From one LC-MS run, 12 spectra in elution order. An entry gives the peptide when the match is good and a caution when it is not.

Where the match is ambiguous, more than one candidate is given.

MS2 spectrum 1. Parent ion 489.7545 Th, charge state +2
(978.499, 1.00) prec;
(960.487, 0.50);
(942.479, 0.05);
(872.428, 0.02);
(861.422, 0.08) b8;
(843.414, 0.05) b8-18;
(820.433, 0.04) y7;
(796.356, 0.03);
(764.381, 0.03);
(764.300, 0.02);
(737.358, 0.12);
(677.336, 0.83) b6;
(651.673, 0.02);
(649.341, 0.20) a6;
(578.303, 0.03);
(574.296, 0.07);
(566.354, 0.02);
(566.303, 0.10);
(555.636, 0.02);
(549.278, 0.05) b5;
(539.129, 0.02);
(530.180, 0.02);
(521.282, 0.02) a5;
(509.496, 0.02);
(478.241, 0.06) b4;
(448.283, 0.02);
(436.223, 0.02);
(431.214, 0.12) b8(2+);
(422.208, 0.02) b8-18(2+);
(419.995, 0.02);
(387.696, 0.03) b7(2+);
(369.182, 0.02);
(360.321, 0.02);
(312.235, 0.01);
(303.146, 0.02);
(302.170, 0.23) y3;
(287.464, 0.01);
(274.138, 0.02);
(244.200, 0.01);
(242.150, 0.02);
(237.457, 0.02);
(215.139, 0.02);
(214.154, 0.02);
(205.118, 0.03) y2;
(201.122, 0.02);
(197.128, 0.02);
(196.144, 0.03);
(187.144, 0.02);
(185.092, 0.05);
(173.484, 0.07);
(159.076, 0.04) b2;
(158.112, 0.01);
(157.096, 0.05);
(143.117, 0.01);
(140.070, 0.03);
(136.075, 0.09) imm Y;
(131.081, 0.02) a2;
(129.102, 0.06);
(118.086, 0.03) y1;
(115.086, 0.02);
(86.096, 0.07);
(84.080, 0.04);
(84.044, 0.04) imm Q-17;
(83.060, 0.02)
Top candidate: ASYRAQPSV (prob. 95%)
Formula: C42H67N13O14
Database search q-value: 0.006
Protein match: RNA-binding protein 14 (RBM14, Q96PK6)
Position in protein: 271-279

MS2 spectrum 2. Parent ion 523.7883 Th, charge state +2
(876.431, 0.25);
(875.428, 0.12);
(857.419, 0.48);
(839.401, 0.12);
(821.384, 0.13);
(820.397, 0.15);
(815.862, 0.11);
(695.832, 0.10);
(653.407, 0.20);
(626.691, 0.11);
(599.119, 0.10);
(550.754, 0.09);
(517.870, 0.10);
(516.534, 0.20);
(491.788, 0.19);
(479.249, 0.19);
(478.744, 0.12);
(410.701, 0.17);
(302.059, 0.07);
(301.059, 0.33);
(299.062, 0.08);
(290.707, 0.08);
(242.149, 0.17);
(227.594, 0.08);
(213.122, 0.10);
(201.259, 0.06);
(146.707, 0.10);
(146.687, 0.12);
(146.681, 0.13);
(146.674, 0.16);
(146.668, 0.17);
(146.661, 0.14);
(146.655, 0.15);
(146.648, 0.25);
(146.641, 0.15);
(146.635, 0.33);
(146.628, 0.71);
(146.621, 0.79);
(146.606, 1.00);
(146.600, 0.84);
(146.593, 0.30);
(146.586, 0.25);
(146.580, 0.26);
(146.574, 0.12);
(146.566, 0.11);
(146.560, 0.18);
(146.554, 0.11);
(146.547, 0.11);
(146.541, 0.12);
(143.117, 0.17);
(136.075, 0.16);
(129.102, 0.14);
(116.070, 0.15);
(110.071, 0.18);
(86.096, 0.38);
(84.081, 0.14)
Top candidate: unknown

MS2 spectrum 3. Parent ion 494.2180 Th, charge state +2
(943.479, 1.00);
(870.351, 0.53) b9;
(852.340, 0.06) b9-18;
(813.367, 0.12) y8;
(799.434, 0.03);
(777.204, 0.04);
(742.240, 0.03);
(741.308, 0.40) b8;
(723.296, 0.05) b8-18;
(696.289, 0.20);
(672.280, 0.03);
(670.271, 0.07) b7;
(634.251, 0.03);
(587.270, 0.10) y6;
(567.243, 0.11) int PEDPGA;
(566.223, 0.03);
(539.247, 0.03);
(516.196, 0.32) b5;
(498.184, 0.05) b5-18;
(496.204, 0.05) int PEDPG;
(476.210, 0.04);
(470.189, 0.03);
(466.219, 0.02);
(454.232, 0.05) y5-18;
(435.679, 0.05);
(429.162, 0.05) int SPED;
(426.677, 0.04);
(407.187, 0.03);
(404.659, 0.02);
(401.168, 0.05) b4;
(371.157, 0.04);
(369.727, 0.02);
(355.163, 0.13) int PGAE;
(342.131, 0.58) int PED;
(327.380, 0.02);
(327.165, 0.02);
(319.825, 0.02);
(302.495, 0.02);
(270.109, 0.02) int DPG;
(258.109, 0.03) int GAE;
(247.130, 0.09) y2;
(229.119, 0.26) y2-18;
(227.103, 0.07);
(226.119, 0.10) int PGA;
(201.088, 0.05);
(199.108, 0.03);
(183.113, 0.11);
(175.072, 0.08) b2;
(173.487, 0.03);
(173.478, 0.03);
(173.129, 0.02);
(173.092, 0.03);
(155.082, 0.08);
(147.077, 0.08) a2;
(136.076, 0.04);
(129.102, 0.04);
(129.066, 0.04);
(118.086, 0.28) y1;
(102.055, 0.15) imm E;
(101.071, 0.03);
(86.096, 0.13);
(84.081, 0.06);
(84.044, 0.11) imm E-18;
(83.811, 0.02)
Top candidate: SSPEDPGAEV (prob. 98%)
Formula: C40H62N10O19
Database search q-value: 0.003
Protein match: U5 small nuclear ribonucleoprotein TSSC4 (TSSC4, Q9Y5U2)
Position in protein: 320-329

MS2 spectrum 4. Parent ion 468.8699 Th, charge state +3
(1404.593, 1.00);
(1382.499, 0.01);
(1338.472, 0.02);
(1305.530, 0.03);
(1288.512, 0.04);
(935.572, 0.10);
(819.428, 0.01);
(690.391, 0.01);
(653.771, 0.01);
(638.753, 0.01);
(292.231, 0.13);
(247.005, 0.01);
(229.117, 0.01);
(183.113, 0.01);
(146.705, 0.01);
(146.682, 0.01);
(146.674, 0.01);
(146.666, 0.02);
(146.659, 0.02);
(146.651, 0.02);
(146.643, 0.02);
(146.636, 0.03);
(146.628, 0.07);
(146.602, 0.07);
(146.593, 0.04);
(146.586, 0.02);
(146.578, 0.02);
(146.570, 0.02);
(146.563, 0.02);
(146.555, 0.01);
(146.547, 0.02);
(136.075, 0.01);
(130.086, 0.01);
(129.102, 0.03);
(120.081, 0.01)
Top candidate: no peptide assigned

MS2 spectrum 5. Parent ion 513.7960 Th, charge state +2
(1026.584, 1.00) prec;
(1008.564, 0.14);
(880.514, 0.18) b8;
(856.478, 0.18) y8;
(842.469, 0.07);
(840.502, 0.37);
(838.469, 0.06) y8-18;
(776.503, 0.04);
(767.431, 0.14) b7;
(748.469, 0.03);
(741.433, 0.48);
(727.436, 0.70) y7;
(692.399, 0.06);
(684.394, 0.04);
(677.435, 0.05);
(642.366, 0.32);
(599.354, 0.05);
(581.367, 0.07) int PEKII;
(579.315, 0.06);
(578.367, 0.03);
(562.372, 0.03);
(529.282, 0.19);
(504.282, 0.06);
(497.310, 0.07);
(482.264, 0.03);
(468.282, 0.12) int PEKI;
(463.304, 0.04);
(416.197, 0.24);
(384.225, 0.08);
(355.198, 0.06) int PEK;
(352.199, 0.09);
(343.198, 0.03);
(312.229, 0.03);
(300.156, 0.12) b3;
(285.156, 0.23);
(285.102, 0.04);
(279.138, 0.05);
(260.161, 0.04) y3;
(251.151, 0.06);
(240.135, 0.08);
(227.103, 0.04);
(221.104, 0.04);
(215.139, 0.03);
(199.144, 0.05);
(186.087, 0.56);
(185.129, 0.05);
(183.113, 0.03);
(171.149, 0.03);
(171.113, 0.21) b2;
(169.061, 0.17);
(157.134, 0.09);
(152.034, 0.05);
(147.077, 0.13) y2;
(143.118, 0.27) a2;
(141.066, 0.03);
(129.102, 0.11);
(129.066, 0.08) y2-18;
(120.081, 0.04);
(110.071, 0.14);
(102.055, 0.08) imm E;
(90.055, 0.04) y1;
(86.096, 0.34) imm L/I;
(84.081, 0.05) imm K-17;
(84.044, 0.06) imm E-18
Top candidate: GLEPEKIIGA (prob. 90%)
Formula: C46H79N11O15
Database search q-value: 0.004
Protein match: Chromobox protein homolog 5 (CBX5, P45973)
Position in protein: 120-129

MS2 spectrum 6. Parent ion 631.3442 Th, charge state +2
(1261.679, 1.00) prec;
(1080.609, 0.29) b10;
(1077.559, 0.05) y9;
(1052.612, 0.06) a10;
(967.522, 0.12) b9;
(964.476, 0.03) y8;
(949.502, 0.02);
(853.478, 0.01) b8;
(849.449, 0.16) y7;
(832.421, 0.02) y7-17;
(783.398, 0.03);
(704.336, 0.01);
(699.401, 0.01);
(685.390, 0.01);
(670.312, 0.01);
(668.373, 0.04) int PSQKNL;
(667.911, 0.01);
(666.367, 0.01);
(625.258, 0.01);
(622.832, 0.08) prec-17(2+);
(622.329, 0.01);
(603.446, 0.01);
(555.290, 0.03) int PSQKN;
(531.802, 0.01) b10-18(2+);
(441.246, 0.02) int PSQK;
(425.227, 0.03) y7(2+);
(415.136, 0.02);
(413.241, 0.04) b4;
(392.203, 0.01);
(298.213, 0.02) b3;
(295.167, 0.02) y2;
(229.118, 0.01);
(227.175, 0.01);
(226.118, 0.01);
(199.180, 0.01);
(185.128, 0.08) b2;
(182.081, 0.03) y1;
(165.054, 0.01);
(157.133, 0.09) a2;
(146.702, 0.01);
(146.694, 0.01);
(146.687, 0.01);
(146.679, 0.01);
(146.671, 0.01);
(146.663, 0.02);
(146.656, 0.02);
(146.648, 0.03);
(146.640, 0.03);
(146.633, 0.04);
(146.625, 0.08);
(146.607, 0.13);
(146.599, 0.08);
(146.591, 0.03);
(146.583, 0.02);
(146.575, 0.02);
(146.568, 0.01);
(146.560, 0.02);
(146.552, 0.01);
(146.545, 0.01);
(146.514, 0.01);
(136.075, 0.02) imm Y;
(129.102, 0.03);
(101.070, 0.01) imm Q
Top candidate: ALLDPSQKNLY (prob. 95%)
Formula: C57H92N14O18
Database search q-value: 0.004

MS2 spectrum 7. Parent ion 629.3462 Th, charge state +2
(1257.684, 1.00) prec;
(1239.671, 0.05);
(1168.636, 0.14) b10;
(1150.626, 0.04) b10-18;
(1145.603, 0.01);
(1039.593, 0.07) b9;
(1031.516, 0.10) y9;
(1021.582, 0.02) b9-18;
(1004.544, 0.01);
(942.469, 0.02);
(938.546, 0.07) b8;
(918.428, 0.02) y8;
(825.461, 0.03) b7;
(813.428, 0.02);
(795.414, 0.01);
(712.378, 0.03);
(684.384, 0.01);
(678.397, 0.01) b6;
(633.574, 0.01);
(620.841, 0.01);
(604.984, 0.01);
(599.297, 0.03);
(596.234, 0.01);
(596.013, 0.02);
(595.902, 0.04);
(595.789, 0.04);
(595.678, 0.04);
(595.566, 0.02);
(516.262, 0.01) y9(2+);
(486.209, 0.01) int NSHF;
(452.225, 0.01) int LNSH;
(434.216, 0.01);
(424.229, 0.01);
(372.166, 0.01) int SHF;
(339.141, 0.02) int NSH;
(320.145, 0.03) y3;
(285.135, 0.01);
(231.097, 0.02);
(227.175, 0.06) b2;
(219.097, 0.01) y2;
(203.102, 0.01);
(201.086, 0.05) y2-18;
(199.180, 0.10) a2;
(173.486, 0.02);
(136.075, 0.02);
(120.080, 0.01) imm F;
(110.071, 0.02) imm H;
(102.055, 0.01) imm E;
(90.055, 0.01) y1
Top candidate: LLLNSHFLTEA (prob. 99%)
Formula: C58H92N14O17
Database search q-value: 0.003
Protein match: Interleukin-15 (IL15, P40933)
Position in protein: 19-29

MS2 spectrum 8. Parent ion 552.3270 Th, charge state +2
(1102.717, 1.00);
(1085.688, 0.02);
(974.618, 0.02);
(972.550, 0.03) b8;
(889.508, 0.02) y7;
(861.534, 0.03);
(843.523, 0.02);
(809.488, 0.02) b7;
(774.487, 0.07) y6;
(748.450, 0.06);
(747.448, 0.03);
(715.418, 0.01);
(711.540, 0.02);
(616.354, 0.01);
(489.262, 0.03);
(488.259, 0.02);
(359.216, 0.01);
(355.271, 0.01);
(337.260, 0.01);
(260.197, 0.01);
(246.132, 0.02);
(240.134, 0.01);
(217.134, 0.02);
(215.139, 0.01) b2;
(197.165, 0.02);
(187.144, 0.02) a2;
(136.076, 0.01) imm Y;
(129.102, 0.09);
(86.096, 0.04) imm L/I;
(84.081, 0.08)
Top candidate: LTDPRLLYI (prob. 80%) or something unlisted (prob. 20%)

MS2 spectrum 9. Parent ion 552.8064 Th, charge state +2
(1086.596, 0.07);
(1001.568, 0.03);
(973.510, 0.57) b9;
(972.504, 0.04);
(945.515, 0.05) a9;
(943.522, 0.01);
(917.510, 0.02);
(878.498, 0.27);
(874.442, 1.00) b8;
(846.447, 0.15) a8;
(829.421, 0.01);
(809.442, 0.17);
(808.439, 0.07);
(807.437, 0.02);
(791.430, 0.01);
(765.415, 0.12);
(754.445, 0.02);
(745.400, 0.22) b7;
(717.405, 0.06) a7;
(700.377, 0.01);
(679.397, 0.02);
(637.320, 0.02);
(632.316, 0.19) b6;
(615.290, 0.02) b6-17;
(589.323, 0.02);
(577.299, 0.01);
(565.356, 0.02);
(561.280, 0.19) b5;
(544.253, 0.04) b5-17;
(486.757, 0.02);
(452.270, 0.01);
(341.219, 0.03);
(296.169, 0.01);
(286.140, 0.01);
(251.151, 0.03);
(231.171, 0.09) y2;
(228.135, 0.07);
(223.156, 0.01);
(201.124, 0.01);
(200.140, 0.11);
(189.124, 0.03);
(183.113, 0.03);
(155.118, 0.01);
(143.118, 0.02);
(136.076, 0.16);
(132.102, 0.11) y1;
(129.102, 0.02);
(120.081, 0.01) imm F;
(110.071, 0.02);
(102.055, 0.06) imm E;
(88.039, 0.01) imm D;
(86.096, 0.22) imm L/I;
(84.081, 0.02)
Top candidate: RAFADALEVI (prob. 95%)
Formula: C50H81N13O15
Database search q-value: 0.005
Protein match: T-complex protein 1 subunit epsilon (CCT5, P48643)
Position in protein: 449-458

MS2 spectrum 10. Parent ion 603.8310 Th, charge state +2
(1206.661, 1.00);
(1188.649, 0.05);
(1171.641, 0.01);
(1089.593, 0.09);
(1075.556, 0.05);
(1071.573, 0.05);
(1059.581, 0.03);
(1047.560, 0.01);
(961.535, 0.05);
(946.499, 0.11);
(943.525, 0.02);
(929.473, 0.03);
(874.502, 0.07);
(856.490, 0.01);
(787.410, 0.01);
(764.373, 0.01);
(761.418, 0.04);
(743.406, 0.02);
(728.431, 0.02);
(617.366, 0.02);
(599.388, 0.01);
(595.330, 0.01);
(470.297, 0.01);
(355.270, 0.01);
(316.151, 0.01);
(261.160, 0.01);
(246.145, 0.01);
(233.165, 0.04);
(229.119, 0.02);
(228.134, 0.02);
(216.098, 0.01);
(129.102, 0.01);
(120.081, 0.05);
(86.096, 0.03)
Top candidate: none found

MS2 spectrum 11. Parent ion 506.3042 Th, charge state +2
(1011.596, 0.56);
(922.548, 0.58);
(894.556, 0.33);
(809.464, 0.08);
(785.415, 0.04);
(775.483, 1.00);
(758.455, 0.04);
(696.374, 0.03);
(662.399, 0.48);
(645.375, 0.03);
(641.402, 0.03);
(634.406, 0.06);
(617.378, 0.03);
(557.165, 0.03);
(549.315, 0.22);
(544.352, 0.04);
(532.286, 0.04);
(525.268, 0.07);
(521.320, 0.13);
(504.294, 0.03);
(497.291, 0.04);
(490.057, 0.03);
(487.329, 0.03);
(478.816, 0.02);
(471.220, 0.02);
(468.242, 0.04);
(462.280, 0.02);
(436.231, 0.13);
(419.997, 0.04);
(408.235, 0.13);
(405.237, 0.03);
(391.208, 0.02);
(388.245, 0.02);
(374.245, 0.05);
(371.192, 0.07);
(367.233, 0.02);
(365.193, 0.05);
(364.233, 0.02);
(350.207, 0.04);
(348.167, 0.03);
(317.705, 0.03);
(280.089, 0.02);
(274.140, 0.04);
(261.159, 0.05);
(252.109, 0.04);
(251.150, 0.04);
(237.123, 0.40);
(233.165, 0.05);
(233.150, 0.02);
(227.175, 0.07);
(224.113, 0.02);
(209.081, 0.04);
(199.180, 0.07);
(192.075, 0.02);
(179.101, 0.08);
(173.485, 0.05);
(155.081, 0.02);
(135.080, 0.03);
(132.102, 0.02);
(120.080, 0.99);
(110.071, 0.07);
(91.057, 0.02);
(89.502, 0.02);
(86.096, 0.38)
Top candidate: not identified

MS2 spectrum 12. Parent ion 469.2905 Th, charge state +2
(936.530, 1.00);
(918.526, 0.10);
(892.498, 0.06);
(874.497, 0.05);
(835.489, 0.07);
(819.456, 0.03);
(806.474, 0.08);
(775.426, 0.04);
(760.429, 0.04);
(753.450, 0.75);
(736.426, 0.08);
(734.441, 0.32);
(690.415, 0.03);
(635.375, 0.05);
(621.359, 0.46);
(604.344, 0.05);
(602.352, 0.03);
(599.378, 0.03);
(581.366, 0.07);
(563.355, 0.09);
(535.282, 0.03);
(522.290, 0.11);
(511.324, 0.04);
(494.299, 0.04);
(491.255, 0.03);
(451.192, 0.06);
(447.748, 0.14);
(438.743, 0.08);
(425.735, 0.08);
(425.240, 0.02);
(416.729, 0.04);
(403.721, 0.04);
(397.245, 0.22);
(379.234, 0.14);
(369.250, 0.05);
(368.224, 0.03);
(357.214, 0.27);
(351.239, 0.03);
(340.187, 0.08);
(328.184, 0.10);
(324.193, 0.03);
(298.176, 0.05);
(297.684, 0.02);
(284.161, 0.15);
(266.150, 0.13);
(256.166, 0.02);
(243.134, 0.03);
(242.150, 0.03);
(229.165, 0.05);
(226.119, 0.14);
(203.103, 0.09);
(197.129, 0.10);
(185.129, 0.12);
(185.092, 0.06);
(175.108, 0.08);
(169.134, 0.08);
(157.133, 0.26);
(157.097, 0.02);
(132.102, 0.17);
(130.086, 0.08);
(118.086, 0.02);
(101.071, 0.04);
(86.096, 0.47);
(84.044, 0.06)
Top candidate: none found

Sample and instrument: Sample origin: Homo sapiens. Sample details: run type: fraction series; strain: SK-N-MC expressing HLA-A*02:01; material: cells; health: Ewing sarcoma; treatment: untreated; extract: HLA class I peptides (bb7.2 immunoprecipitation); fraction: 10. The samples were not digested with a protease. Source instrument: Orbitrap Fusion.